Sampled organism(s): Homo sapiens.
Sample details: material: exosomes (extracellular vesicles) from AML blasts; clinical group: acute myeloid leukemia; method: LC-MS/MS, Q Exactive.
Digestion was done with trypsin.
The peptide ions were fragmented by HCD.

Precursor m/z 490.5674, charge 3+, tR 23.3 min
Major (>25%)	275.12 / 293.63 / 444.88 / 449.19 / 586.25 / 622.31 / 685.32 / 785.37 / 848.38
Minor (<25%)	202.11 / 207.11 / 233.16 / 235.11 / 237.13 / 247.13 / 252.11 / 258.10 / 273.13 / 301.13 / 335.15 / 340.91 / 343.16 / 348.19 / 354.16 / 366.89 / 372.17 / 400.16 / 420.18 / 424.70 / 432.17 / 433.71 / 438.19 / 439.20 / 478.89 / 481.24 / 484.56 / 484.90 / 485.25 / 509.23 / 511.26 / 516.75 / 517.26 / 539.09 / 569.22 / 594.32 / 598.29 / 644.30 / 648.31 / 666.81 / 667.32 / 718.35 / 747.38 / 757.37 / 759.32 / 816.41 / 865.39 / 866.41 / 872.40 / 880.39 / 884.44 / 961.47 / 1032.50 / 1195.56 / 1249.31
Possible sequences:
1) HHYALYVHNC[+57.0215]R	almost certain, 99%
Mods: carbamidomethylation on C10
Error: +1.5 ppm
Share of listed intensity explained: 79%
Bonds covered: 9 of 10
Protein: Calsyntenin-2 (CLSTN2, Q9H4D0)
Neutral mass: 1468.680 Da
Order not shown by the fragments: C10-R11
Peak annotations:
m/z 586.25: y(4)
m/z 685.32: y(5)
m/z 449.19: y(3)
m/z 293.63: y(4)++
m/z 622.31: b(5)
m/z 275.12: b(2)
m/z 848.38: y(6)
m/z 444.88: y(10)+++
m/z 785.37: b(6)
m/z 598.29: y(9)++
m/z 509.23: b(4)
m/z 1032.50: y(8)
m/z 961.47: y(7)
m/z 301.13: internal-HY
m/z 343.16: y(5)++
m/z 667.32: y(10)++ iso1
m/z 481.24: y(7)++
m/z 666.81: y(10)++
m/z 884.44: b(7)
m/z 335.15: y(2)
m/z 235.11: internal-YA
m/z 420.18: b(3)-H2O
m/z 273.13: internal-HY-CO
m/z 432.17: y(3)-NH3
m/z 424.70: y(6)++
m/z 372.17: internal-HYA
m/z 247.13: a(2)
m/z 348.19: internal-YAL
m/z 517.26: y(8)++ iso1
m/z 438.19: b(3)
m/z 1195.56: y(9)
m/z 207.11: internal-YA-CO
m/z 569.22: y(4)-NH3
m/z 516.75: y(8)++
m/z 484.90: precursor-H2O+++ iso1
m/z 252.11: internal-HN
m/z 511.26: b(8)++
m/z 484.56: precursor-H2O+++
m/z 237.13: internal-VH